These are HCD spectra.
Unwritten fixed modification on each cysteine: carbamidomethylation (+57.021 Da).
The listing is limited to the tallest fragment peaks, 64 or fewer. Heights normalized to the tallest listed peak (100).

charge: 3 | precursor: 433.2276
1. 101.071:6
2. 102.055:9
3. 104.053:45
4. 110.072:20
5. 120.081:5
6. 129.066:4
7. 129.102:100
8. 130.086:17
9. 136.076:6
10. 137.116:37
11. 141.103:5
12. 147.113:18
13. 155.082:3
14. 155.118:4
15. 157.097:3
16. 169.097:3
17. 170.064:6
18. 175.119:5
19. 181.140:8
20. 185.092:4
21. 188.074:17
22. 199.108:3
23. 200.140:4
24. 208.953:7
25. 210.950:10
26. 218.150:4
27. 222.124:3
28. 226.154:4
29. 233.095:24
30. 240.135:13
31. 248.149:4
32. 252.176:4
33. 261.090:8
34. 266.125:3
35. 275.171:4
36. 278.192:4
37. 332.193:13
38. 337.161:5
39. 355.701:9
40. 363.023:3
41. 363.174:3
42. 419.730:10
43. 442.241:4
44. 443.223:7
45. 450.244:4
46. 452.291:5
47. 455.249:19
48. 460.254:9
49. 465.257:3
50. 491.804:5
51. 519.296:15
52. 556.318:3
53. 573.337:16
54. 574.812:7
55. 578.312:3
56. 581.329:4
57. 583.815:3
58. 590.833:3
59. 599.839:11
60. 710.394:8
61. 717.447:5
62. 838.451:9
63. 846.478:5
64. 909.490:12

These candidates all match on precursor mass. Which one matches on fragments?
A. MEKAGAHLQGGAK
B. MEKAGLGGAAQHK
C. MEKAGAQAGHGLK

A
In terms of matched b and y ions, the counts are 16 for A, 8 for B and 10 for C.

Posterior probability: 0.99
Peak annotations:
mz,ion
101.071,imm(Q)
102.055,imm(E)
104.053,imm(M)
110.072,imm(H)
129.066,internal AG
129.102,y1-H2O
130.086,y1-NH3
147.113,y1
200.140,y2-H2O
218.150,y2
233.095,a2
261.090,b2
266.125,internal GAH
275.171,y3
332.193,y4
337.161,internal AGAH
355.701,y7++
363.174,b7++
419.730,y9++
443.223,y5-NH3
450.244,internal AHLQ
455.249,y10++
460.254,y5
519.296,y11++
573.337,y6
574.812,y12-H2O++
583.815,y12++
710.394,y7
838.451,y9
909.490,y10